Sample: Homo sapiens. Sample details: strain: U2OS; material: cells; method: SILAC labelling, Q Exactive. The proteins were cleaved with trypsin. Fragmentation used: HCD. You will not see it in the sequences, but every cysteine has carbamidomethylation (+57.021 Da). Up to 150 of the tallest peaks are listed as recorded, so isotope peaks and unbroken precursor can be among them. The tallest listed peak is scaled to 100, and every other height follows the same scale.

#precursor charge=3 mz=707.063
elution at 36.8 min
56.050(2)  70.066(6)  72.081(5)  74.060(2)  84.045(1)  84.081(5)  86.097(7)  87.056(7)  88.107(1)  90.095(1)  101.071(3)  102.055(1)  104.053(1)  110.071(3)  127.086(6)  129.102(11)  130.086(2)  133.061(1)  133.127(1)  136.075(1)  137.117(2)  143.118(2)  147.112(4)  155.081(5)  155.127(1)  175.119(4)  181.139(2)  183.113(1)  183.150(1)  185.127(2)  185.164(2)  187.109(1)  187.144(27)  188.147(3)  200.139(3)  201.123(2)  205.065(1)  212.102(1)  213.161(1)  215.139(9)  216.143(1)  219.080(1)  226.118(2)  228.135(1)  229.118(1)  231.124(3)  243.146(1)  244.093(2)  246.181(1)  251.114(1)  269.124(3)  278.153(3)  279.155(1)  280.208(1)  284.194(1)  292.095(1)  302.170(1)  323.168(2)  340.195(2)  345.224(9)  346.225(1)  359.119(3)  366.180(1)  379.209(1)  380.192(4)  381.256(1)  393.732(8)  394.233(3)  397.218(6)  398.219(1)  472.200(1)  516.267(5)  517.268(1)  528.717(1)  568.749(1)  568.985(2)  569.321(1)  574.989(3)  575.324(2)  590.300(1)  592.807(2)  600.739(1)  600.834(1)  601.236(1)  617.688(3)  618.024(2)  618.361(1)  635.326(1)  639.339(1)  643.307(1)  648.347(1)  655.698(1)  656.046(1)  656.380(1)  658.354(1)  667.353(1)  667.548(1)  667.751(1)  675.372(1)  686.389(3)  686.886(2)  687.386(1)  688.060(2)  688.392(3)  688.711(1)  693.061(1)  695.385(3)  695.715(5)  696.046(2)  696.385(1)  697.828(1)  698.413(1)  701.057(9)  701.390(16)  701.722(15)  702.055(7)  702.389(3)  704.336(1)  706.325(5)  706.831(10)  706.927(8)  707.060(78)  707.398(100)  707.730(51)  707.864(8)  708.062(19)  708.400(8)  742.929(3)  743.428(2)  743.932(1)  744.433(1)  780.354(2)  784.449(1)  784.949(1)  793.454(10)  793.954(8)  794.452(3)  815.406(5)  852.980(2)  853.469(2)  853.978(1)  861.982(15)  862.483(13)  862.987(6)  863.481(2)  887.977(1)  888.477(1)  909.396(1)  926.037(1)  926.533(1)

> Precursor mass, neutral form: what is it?
In daltons, 2118.167, from (m/z − 1.00728) × 3.

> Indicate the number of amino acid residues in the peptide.
A total of 19 residues.

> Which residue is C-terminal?
Arginine (R).

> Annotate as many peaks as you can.
70.07	immonium P
72.08	immonium V
74.06	immonium T
84.05	immonium Q-17
84.08	immonium K-17
86.10	immonium L/I
87.06	immonium N
101.07	immonium Q
110.07	immonium H
127.09	a2
155.08	b2
175.12	y1
187.14	int(TL-28)
188.15	int(TL-28) M+1
212.10	int(PN)
215.14	int(TL)
216.14	int(TL) M+1
243.15	int(NK)
251.11	b3-18
269.12	b3
340.20	int(PNK)
345.22	y3
346.23	y3 M+1
379.21	b4-18
380.19	b4-17
393.73	y7^2
394.23	y7^2 M+1
397.22	b4
398.22	b4 M+1
516.27	b5-18
517.27	b5-18 M+1
617.69	y16^3
618.02	y16^3 M+1
618.36	y16^3 M+2
635.33	b6
658.35	b12-18^2
686.39	y12^2
686.89	y12^2 M+1
687.39	y12^2 M+2
701.06	precursor-18^3
701.39	precursor-17^3
701.72	precursor-17^3 M+1
702.06	precursor-17^3 M+2
702.39	precursor-17^3 M+3
707.06	precursor^3
707.40	precursor^3 M+1
707.73	precursor^3 M+2
708.06	precursor^3 M+3
742.93	y13^2
743.43	y13^2 M+1
743.93	y13^2 M+2
744.43	y13^2 M+3
784.45	y14-18^2
784.95	y14-18^2 M+1
793.45	y14^2
793.95	y14^2 M+1
794.45	y14^2 M+2
852.98	y15-18^2
853.47	y15-17^2
853.98	y15-17^2 M+1
861.98	y15^2
862.48	y15^2 M+1
862.99	y15^2 M+2
887.98	b16^2
888.48	b16^2 M+1
926.04	y16^2
926.53	y16^2 M+1

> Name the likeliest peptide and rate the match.
GPNKHTLTQIKDAVRDGLR
Assignment confidence: 99%